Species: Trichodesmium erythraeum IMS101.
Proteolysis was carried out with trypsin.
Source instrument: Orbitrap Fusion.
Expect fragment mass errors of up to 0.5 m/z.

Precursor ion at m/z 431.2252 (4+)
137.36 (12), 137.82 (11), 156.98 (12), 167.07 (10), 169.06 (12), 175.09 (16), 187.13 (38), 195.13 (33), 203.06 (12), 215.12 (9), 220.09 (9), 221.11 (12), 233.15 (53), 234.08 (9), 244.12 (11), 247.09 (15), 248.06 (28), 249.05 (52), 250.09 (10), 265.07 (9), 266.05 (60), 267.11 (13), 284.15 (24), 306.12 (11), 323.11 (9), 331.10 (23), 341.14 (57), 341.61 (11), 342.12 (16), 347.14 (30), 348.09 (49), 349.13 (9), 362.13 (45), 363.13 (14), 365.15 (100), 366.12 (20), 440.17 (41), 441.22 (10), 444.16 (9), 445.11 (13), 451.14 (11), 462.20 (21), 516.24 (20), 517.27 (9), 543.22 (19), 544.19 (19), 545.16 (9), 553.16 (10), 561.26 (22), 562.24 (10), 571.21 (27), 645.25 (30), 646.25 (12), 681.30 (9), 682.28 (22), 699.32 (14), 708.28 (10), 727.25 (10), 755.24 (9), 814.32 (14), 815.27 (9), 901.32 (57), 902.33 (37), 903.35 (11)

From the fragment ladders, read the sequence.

Neutral precursor mass: 1720.872 Da, from m/z 431.2252 at charge 4+.

For the y series, read from the C-terminus and start from water plus a proton (19.018):
y2 284.15: +265.13 = tentatively H + K/Q, order unknown
y3 341.14: +56.99 = G
y4 440.17: +99.03 = V
y5 571.21: +131.04 = M
y6 699.32: +128.11 = K/Q
y7 814.32: +115.00 = D
y8 901.32: +87.00 = S
Gap between the last y ion and the whole peptide (MH+): 820.56 = a gap (residues unknown)

b ions: N-terminus first, starting mass one proton (1.007):
b2 266.05: +265.04 = tentatively H + K/Q, order unknown
b3 365.15: +99.10 = V
b4 462.20: +97.05 = P
b5 561.26: +99.06 = V
b6 708.28: +147.02 = F

Between the cleavages of b 708.28 and y 901.32, by the precursor mass: 113.29 = L/I

These singly charged ions give only part of the sequence: <265.04>VPVFLSD(K/Q)MVG<265.13>. L = Leu or Ile.

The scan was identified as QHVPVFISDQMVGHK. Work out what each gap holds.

265.04 = QH (calculated 265.117)
265.13 = HK (calculated 265.154)
Peptide mass: 1720.872 Da (calculated).

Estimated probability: 99%
Assigned peaks: b2-H2O at 248.06, b2-NH3 at 249.05, b2 at 266.05, y2 at 284.15, y3-H2O at 323.11, y3 at 341.14, b3-H2O at 347.14, b3-NH3 at 348.09, b3 at 365.15, b3 iso1 at 366.12, y4 at 440.17, y4 iso1 at 441.22, b4-H2O at 444.16, y8++ at 451.14, b4 at 462.20, b5-H2O at 543.22, b5 at 561.26, b5 iso1 at 562.24, y5 at 571.21, y6-H2O at 681.30, y6-NH3 or b12-H2O++ at 682.28, y6 at 699.32, b6 at 708.28, y7 at 814.32, y7 iso1 at 815.27, y8 at 901.32, y8 iso1 at 902.33